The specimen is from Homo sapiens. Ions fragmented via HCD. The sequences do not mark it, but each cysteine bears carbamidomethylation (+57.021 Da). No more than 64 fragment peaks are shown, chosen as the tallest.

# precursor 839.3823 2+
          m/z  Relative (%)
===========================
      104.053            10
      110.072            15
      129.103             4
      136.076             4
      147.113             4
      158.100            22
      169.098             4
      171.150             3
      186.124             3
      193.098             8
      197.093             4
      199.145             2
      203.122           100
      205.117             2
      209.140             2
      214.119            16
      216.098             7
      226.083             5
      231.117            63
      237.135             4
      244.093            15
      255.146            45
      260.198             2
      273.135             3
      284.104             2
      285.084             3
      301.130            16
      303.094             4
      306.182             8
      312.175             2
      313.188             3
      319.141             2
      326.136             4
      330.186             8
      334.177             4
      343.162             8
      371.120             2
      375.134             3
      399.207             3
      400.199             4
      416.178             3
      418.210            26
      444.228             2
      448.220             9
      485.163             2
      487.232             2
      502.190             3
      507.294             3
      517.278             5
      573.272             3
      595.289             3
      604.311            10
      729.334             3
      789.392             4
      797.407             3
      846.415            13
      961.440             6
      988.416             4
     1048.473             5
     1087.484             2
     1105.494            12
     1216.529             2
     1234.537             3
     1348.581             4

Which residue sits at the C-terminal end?
The residue is valine (V).

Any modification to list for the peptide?
No reportable modification.

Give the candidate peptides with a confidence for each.
MVVNEGSDGGQSVYHV
Confidence: 0.99

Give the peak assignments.
y2	255.15
y3	418.21
y4	517.28
y5	604.31
y7	789.39
y8	846.42
y9	961.44
y10	1048.47
y11	1105.49
y12	1234.54
y13	1348.58
b2	231.12
b3	330.19
b4	444.23
b5	573.27
y2-18	237.14
y3-18	400.20
y11-18	1087.48
y12-18	1216.53
b3-18	312.18
a2	203.12
VV-28 internal	171.15
VN-28 internal	186.12
VV internal	199.15
VN internal	214.12
QS internal	216.10
NE-18 internal	226.08
NE internal	244.09
YH-28 internal	273.14
YH internal	301.13
VVN internal	313.19
VNE internal	343.16
SVYH internal	487.23
imm. M	104.05
imm. H	110.07
imm. Y	136.08

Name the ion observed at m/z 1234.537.
m/z 1234.537 is identified as y12, representing the last 12 residues (EGSDGGQSVYHV), charge 1+.

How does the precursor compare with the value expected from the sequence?
The deviation from the calculated m/z of 839.3805 is +2.2 ppm.